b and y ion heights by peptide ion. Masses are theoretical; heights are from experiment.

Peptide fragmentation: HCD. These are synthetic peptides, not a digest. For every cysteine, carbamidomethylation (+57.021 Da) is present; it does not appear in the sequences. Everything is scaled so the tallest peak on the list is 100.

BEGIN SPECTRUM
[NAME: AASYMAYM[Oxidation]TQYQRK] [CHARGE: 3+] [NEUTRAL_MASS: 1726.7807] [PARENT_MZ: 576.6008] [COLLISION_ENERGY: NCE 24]
"mass/charge","rel_int","annotation"
"143.081","15","b2"
"147.113","3","y1"
"230.114","7","b3"
"485.742","1","y7 2+"
"567.274","18","y8 2+"
"602.793","26","y9 2+"
"668.313","49","y10 2+"
"749.844","28","y11 2+"
"793.361","100","y12 2+"
"828.879","9","y13 2+"
END SPECTRUM

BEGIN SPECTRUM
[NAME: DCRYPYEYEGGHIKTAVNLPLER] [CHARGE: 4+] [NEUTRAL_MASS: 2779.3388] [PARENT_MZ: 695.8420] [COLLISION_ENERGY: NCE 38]
"mass/charge","rel_int","annotation"
"175.119","39","y1"
"257.653","17","y4 2+"
"276.065","2","b2"
"298.118","3","b4 2+"
"304.162","5","y2"
"346.645","12","b5 2+"
"417.246","14","y3"
"428.176","3","b6 2+"
"432.166","14","b3"
"492.698","5","b7 2+"
"514.298","100","y4"
"570.840","1","y10 2+"
"574.229","1","b8 2+"
"595.229","26","b4"
"627.382","14","y5"
"741.425","23","y6"
"752.933","4","y14 2+"
"764.302","8","b12 2+"
"817.455","4","y15 2+"
"820.844","2","b13 2+"
"840.494","5","y7"
"855.345","11","b6"
"898.986","3","y16 2+"
"911.531","6","y8"
"970.933","2","b16 2+"
"984.388","17","b7"
"1012.579","11","y9"
"1020.468","2","b17 2+"
"1140.674","10","y10"
"1147.451","3","b8"
"1253.758","3","y11"
"1276.494","2","b9"
"1390.537","2","b11"
END SPECTRUM

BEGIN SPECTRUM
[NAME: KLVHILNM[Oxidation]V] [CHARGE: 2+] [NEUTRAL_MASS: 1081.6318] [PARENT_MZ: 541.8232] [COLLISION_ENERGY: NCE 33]
"mass/charge","rel_int","annotation"
"118.086","14","y1"
"242.186","13","b2"
"265.122","73","y2"
"296.202","6","b5 2+"
"341.255","38","b3"
"352.745","17","b6 2+"
"379.165","38","y3"
"409.766","100","b7 2+"
"477.776","20","y8 2+"
"478.314","96","b4"
"483.284","52","b8 2+"
"492.249","7","y4"
"591.398","80","b5"
"704.482","55","b6"
"742.392","29","y6"
"818.525","77","b7"
"841.460","10","y7"
"954.544","7","y8"
"965.560","16","b8"
END SPECTRUM

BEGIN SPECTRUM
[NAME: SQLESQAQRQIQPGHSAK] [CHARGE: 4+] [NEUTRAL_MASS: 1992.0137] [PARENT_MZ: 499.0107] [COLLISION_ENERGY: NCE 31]
"mass/charge","rel_int","annotation"
"147.113","13","y1"
"216.098","66","b2"
"218.150","2","y2"
"298.661","16","y6 2+"
"305.182","8","y3"
"329.182","9","b3"
"442.241","7","y4"
"458.225","9","b4"
"499.262","71","y5"
"512.606","3","y14 3+"
"514.760","3","b9 2+"
"545.257","2","b5"
"555.620","3","y15 3+"
"561.312","8","y10 2+"
"578.789","6","b10 2+"
"593.315","8","y16 3+"
"596.315","100","y6"
"616.310","4","b17 3+"
"625.342","13","y11 2+"
"660.860","33","y12 2+"
"673.315","4","b6"
"724.374","5","y7"
"724.889","10","y13 2+"
"768.406","76","y14 2+"
"832.927","20","y15 2+"
END SPECTRUM

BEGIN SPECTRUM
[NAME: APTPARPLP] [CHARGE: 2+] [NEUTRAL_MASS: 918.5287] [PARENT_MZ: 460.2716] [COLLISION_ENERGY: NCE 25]
"mass/charge","rel_int","annotation"
"116.071","22","y1"
"169.097","21","b2"
"270.145","23","b3"
"325.703","17","y6 2+"
"376.227","21","y7 2+"
"424.753","18","y8 2+"
"650.398","100","y6"
"751.446","61","y7"
"804.473","17","b8"
END SPECTRUM

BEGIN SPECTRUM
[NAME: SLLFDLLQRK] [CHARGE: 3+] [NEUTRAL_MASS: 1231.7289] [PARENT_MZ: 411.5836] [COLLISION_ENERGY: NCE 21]
"mass/charge","rel_int","annotation"
"201.123","12","b2"
"329.224","2","y5 2+"
"386.737","3","y6 2+"
"431.272","3","y3"
"460.272","20","y7 2+"
"461.276","3","b4"
"516.814","100","y8 2+"
"544.357","2","y4"
"573.356","4","y9 2+"
"657.441","2","y5"
"772.468","4","y6"
END SPECTRUM

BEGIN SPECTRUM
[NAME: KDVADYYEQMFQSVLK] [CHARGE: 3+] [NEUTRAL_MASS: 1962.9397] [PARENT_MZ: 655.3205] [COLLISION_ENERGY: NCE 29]
"mass/charge","rel_int","annotation"
"147.113","22","y1"
"244.129","5","b2"
"260.197","16","y2"
"343.198","5","b3"
"359.265","8","y3"
"361.216","12","y6 2+"
"414.235","5","b4"
"426.736","4","y7 2+"
"446.297","28","y4"
"492.719","7","b8 2+"
"529.262","24","b5"
"556.748","7","b9 2+"
"574.356","31","y5"
"692.325","88","b6"
"721.424","100","y6"
"803.348","3","b13 2+"
"852.465","82","y7"
"855.388","62","b7"
"980.523","45","y8"
"984.431","36","b8"
"1109.566","15","y9"
"1112.490","37","b9"
"1243.530","10","b10"
END SPECTRUM

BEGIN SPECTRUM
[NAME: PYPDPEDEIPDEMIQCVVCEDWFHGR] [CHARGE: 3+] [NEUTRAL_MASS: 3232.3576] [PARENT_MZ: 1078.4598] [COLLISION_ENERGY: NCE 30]
"mass/charge","rel_int","annotation"
"175.119","14","y1"
"232.140","28","y2"
"261.123","56","b2"
"369.199","28","y3"
"473.203","26","b4"
"516.268","23","y4"
"553.727","5","y8 2+"
"603.261","17","y9 2+"
"652.796","5","y10 2+"
"699.298","8","b6"
"702.347","31","y5"
"732.811","14","y11 2+"
"796.840","6","y12 2+"
"817.374","17","y6"
"943.368","6","b8"
"946.417","20","y7"
"1056.452","62","b9"
"1089.464","100","y17 2+"
"1106.447","72","y8"
"1146.006","12","y18 2+"
"1205.516","55","y9"
"1210.527","15","y19 2+"
"1268.532","27","b11"
"1304.584","19","y10"
"1397.574","16","b12"
"1464.615","26","y11"
"1487.128","15","y24 2+"
"1592.673","7","y12"
END SPECTRUM

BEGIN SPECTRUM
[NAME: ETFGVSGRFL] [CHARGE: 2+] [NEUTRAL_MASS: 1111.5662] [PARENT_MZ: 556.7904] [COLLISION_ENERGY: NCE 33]
"mass/charge","rel_int","annotation"
"231.098","9","b2"
"435.187","3","b4"
"435.271","2","y3"
"441.745","2","y8 2+"
"492.293","18","y4"
"579.325","100","y5"
"678.393","19","y6"
"735.415","66","y7"
"882.483","39","y8"
END SPECTRUM

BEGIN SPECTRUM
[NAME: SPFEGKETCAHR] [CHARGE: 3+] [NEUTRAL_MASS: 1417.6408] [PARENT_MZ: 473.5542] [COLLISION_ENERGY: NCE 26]
"mass/charge","rel_int","annotation"
"175.119","5","y1"
"185.092","16","b2"
"312.178","3","y2"
"322.650","4","y5 2+"
"332.160","5","b3"
"383.215","5","y3"
"387.172","2","y6 2+"
"438.709","1","b8 2+"
"451.219","2","y7 2+"
"461.203","3","b4"
"479.730","35","y8 2+"
"543.246","6","y4"
"544.251","34","y9 2+"
"617.785","100","y10 2+"
"622.772","2","b11 2+"
"644.293","6","y5"
"666.312","8","y11 2+"
"773.336","6","y6"
"958.452","2","y8"
END SPECTRUM

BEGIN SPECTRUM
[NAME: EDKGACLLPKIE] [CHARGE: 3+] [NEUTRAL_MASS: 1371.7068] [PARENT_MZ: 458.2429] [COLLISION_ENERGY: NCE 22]
"mass/charge","rel_int","annotation"
"148.060","3","y1"
"243.650","7","y4 2+"
"261.145","1","y2"
"300.192","3","y5 2+"
"331.134","4","b6 2+"
"387.676","9","b7 2+"
"389.239","2","y3"
"444.218","3","b8 2+"
"486.292","100","y4"
"599.376","12","y5"
"613.334","2","b11 2+"
"622.339","1","y11 2+"
"661.261","10","b6"
"712.460","4","y6"
"774.345","24","b7"
"887.429","1","b8"
END SPECTRUM

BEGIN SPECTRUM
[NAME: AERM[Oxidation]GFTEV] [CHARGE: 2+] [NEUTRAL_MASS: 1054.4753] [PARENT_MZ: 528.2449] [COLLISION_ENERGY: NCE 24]
"mass/charge","rel_int","annotation"
"118.086","25","y1"
"201.087","9","b2"
"247.129","20","y2"
"348.177","17","y3"
"354.660","3","b6 2+"
"357.188","6","b3"
"405.184","23","b7 2+"
"469.705","100","b8 2+"
"504.223","5","b4"
"561.245","6","b5"
"699.302","1","y6"
"708.313","53","b6"
"809.361","76","b7"
"855.403","12","y7"
"938.404","70","b8"
END SPECTRUM

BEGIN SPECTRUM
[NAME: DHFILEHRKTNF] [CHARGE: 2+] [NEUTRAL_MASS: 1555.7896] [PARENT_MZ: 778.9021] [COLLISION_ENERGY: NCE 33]
"mass/charge","rel_int","annotation"
"253.093","100","b2"
"400.162","69","b3"
"509.272","3","y4"
"513.246","13","b4"
"588.817","2","b9 2+"
"626.330","7","b5"
"639.341","3","b10 2+"
"652.859","9","y10 2+"
"665.373","8","y5"
"696.363","4","b11 2+"
"721.389","14","y11 2+"
"755.372","3","b6"
"802.432","23","y6"
"931.474","19","y7"
"1044.558","31","y8"
"1157.643","22","y9"
"1304.711","13","y10"
END SPECTRUM

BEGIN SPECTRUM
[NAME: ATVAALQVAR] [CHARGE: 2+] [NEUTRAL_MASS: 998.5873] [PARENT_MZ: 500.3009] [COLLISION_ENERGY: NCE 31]
"mass/charge","rel_int","annotation"
"173.092","22","b2"
"175.119","25","y1"
"246.156","8","y2"
"272.160","12","b3"
"293.687","2","y5 2+"
"329.206","1","y6 2+"
"343.198","10","b4"
"345.224","11","y3"
"414.259","6","y8 2+"
"473.283","39","y4"
"586.367","48","y5"
"655.377","3","b7"
"657.404","81","y6"
"728.441","100","y7"
"827.510","29","y8"
END SPECTRUM